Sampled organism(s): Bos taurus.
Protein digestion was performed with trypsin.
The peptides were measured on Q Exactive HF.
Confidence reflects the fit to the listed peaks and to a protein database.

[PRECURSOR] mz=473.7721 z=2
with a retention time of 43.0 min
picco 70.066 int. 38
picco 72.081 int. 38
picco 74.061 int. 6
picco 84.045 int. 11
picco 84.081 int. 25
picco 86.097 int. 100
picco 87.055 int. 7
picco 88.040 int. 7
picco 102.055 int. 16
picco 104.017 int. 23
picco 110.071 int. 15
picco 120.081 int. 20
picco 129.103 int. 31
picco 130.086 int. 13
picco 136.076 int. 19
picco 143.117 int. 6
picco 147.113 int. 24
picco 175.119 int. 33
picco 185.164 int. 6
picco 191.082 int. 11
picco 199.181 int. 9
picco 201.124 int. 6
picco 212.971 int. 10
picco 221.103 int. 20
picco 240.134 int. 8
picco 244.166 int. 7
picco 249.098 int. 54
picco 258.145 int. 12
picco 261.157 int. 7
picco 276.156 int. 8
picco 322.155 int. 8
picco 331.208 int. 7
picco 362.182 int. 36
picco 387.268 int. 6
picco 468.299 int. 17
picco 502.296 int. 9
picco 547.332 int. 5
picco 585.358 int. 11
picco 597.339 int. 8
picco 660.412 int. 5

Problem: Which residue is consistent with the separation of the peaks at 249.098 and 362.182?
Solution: The match is leucine or isoleucine (L/I): gap 113.084, residue mass 113.084.

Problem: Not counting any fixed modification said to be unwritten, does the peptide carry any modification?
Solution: The answer is yes: cyclisation to pyroglutamate on the N-terminus.

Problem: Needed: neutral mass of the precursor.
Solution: 945.530 Da, calculated as (m/z − 1.00728) × 2.

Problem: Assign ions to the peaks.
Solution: 147.113 y1 +K, 276.156 y2 +E, 585.358 y5 +LPV, 249.098 b2 +[-17.0265]-QH, 362.182 b3 +I, 129.103 y1-H2O, 130.086 y1-NH3, 258.145 y2-H2O, 84.045 a1, 221.103 a2, 70.066 imm P, 72.081 imm V, 84.081 imm K-NH3, 86.097 imm L/I, 102.055 imm E, 110.071 imm H

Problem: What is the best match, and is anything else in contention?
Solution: [-17.0265]-QHILPVEK
Match confidence: very likely, 95%

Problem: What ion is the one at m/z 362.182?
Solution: The ion b3 accounts for m/z 362.182: the first 3 residues (QHI), charge 1+.

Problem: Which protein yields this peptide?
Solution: Acyl-CoA dehydrogenase family member 11 (ACAD11, Q0P5G8), residues 393 to 400.